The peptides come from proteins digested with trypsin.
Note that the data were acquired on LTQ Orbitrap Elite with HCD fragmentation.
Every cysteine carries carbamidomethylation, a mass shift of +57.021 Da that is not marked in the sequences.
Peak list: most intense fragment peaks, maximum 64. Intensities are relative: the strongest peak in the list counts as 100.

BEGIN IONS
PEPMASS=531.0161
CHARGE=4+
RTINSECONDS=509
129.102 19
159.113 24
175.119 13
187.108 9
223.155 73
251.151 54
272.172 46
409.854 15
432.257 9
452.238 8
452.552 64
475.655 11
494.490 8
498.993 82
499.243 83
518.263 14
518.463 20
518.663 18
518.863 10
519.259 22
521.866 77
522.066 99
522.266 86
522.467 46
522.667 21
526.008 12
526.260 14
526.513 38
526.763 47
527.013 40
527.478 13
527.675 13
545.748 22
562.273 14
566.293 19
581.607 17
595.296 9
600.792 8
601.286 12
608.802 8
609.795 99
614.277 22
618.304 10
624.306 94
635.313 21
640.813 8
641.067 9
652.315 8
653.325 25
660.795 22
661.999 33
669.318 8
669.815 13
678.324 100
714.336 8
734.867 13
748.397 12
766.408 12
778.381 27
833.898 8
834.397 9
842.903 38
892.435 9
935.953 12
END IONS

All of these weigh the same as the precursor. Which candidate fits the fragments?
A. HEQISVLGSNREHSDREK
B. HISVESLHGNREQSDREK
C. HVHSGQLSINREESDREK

Answer: B, HISVESLHGNREQSDREK.

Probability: 99%
What each peak is: 678.324 = y11++; 609.795 = y10++; 624.306 = y16+++; 223.155 = a2; 452.552 = y11+++; 251.151 = b2; 526.763 = parent-NH3++++; 527.013 = parent-NH3++++ M+1; 842.903 = y14++; 526.513 = parent-H2O++++; 661.999 = y17+++; 778.381 = y13++; 653.325 = b6; 159.113 = int(SV-CO); 519.259 = y13+++; 635.313 = b6-H2O; 566.293 = b5; 129.102 = y1-H2O; 562.273 = y14+++; 669.815 = y11-NH3++; 734.867 = y12++; 766.408 = b7; 748.397 = b7-H2O; 601.286 = y10-NH3++; 935.953 = y16++; 595.296 = y15+++; 834.397 = y14-NH3++; 892.435 = y15++; 432.257 = y3; 187.108 = int(SV); 669.318 = y11-H2O++; 452.238 = b8++; 600.792 = y10-H2O++; 833.898 = y14-H2O++